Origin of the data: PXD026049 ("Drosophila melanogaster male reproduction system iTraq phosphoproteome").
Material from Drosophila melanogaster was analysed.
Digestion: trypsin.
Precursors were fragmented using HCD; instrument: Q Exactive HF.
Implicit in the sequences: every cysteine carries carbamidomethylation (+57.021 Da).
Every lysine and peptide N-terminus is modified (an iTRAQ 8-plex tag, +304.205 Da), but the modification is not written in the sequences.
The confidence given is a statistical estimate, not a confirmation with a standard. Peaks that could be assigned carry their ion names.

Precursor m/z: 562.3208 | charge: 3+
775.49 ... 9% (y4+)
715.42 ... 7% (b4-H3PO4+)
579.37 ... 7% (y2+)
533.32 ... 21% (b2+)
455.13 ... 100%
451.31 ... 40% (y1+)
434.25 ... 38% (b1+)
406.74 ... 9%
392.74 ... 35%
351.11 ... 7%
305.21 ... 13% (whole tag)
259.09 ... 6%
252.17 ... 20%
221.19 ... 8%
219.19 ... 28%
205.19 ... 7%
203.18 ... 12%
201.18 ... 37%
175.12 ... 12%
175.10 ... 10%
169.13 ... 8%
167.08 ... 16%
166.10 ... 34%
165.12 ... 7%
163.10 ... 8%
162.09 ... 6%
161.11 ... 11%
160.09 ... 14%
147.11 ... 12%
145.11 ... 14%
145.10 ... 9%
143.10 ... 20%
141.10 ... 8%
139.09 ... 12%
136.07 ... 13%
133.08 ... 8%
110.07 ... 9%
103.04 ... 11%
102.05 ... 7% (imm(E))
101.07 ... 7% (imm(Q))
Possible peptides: {"EVLS[Phospho]PPVQK": "very high, 99%"}
Elemental formula: C59[13C]14H126N17[15N]2O23P; Calculated monoisotopic mass: 1683.9422 Da; Error: -1.0 ppm; Bonds covered: 5 of 8; Taxon: Drosophila melanogaster; Order taken from the database: L3-P5, P6-V7